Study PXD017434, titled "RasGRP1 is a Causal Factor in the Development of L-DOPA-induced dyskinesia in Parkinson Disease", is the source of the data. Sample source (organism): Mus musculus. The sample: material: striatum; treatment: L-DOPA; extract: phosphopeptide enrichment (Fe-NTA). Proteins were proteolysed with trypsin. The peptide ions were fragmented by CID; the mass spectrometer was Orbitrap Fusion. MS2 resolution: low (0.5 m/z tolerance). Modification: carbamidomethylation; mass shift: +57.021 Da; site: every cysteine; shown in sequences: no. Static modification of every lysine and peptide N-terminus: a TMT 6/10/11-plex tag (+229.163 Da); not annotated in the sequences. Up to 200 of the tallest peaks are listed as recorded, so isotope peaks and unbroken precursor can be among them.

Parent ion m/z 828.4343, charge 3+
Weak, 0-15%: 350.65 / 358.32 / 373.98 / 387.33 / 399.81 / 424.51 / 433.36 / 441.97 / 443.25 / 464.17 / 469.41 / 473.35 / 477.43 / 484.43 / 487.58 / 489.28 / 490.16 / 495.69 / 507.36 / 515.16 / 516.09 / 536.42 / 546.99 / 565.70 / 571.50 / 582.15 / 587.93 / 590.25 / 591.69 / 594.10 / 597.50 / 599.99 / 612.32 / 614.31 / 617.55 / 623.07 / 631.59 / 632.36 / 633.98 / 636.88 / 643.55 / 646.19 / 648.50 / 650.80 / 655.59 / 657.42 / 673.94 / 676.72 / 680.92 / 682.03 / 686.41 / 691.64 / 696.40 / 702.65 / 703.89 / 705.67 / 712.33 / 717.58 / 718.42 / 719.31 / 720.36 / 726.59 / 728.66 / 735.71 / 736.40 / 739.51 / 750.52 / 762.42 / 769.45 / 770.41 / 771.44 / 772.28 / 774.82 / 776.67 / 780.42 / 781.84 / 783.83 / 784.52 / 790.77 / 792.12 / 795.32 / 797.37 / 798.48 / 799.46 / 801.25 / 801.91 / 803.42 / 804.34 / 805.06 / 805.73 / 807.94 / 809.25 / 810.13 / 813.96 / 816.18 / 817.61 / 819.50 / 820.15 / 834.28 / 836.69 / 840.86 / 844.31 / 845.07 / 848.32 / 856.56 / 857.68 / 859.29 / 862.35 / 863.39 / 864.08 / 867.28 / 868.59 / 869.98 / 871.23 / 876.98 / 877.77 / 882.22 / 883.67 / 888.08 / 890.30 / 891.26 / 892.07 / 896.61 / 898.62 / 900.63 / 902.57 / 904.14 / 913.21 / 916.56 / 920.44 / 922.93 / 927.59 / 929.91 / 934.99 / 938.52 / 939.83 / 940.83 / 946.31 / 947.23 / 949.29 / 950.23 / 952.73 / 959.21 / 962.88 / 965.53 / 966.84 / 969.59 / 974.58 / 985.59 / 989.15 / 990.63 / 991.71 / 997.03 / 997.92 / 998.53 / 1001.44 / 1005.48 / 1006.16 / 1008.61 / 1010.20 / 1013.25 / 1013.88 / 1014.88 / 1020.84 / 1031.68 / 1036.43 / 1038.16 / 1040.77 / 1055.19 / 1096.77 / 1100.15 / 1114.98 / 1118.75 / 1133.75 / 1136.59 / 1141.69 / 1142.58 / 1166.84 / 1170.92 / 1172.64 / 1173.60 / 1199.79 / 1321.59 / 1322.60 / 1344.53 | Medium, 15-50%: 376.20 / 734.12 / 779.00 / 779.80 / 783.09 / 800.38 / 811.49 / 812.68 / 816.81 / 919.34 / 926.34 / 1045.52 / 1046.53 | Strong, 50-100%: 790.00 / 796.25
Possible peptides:
- AAAELLQSQGS(ph)QAGGSQTLK | probable, 95%
Formula: C96[13C]8H178N27[15N]2O38P
Explained intensity: 27%
Bonds covered: 9 of 19
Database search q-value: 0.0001
Source protein: Septin-6 (Septin6, Q9R1T4)
Organism: Mus musculus
Order not shown by the fragments: A1-A3, E4-Q7, S8-Q12, G15-S16
Fragment matches: y1 376.20, b3 443.25, y2 489.28, y2 iso1 490.16, y3 590.25, y4 718.42, b14-H3PO4++ 762.42, y13++ 779.80, b6-H2O 780.42, b13++ 783.09, parent-H3PO4+++ 796.25, b14++ 811.49, b16-H3PO4++ or y14-H2O++ 834.28, y6 862.35, b16++ 883.67, b17-H3PO4++ 898.62, y7 919.34, y7 iso1 920.44, b7 926.34, y8 990.63, y8 iso1 991.71, y17++ 1020.84, b19-H2O++ 1045.52